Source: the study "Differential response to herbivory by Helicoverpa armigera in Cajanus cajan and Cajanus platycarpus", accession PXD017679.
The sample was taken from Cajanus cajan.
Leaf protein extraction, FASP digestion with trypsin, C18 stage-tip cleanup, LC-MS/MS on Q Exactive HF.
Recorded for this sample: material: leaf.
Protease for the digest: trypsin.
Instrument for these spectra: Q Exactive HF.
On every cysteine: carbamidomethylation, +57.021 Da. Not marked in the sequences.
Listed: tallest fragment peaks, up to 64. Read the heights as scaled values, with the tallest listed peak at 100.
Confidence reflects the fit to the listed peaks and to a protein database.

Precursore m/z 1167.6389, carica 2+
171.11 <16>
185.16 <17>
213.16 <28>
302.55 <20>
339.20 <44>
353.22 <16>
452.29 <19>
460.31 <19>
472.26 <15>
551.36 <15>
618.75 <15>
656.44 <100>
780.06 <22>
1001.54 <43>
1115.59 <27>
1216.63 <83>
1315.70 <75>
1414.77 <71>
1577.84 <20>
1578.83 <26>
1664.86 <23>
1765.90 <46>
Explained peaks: int LG at 171.11; a2 at 185.16; b2 at 213.16; b5-H2O at 452.29; y4 at 460.31; b6-H2O at 551.36; y6 at 656.44; y9 at 1001.54; y10 at 1115.59; y11 at 1216.63; y12 at 1315.70; y13 at 1414.77; y14 at 1577.84; y14 isotope at 1578.83; y15 at 1664.86; y16 at 1765.90
Sequences that fit:
1. VLLGSVTSYVVTNANCPVTIVK [very high, 99%]
Modified residues: only the fixed ones
Calculated monoisotopic mass: 2333.2665 Da
Precursor error: -1.4 ppm
Explained intensity: 83%
Bonds covered: 11 of 21
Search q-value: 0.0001
Protein: Universal stress protein A-like protein (KK1_041709, A0A151R3P1)
Position in protein: 136-157
Species: Cajanus cajan
Observed mass: 2333.263 Da
Stretches of unproven order: V1-L2, L3-V6, A14-C16, P17-V18, T19-K22